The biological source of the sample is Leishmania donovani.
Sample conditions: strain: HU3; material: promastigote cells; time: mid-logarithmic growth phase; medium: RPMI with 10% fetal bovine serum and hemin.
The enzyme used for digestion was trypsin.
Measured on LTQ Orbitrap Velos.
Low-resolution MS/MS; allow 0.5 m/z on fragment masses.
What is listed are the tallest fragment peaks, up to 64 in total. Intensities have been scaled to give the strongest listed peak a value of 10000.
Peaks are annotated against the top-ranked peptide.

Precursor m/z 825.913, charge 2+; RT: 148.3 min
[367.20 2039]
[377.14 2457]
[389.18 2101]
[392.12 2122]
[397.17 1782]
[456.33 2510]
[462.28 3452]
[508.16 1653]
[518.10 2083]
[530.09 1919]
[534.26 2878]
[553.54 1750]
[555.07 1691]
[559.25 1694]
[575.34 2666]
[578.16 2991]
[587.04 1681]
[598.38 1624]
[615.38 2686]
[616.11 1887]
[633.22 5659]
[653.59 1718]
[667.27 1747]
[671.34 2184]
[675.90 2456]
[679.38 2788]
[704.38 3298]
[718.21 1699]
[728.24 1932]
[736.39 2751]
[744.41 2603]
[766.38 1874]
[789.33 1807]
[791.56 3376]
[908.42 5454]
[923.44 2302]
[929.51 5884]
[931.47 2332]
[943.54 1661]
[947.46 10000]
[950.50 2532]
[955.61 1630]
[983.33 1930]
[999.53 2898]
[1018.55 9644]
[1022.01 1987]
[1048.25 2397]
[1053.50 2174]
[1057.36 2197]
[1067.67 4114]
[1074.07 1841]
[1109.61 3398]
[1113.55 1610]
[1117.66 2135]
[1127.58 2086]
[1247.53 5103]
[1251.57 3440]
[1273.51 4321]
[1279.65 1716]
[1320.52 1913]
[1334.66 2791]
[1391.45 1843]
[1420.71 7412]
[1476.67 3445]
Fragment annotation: {"a4": 377.14, "y4": 462.28, "y5": 575.34, "b6-H2O": 615.38, "b6": 633.22, "y12++": 667.27, "y6 or b7": 704.38, "y8": 947.46, "y9": 1018.55, "y10-H2O": 1113.55, "y13": 1420.71}
Plausible peptides:
1) MVSSDLAQDEIAMIK: near certain
Modifications: none | Theoretical neutral mass: 1649.8004 Da | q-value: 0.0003 | Precursor neutral mass: 1649.811 Da